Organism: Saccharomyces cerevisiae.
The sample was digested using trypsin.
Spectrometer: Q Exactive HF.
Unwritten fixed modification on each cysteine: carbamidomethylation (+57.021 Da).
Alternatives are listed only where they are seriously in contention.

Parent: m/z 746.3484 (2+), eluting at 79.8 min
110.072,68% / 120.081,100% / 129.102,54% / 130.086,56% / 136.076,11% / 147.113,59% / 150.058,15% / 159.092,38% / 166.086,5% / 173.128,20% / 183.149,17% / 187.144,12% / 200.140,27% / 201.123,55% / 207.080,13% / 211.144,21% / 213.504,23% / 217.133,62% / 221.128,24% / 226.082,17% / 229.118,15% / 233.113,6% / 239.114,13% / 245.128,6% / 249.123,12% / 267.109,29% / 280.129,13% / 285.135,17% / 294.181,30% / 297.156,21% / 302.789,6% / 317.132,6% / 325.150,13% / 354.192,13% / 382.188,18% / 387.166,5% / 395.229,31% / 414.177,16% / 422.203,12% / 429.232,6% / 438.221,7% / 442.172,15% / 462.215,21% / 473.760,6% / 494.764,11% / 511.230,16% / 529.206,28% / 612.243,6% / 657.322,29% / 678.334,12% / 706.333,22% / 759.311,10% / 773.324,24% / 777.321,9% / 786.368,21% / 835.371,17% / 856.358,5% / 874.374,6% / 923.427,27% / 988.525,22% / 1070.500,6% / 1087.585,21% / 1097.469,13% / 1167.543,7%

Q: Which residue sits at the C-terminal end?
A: Lysine, symbol K.

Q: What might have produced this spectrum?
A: [-17.0265]-QNVPFHEFDTFK (confident)

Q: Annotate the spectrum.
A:
- 147.113: y1
- 294.181: y2
- 395.229: y3
- 657.322: y5
- 786.368: y6
- 923.427: y7
- 462.215: y7^2+
- 1070.500: y8
- 1167.543: y9
- 226.082: b2
- 325.150: b3
- 422.203: b4
- 706.333: b6
- 835.371: b7
- 1097.469: b9
- 129.102: y1-H2O
- 130.086: y1-NH3
- 297.156: a3
- 678.334: a6
- 217.133: int PF-CO
- 221.128: int TF-CO
- 239.114: int HE-CO
- 245.128: int PF
- 249.123: int TF
- 267.109: int HE
- 285.135: int FH
- 382.188: int PFH
- 414.177: int FHE
- 511.230: int PFHE
- 529.206: int HEFD
- 773.324: int PFHEFD
- 110.072: imm H
- 120.081: imm F

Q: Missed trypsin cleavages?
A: No missed cleavages.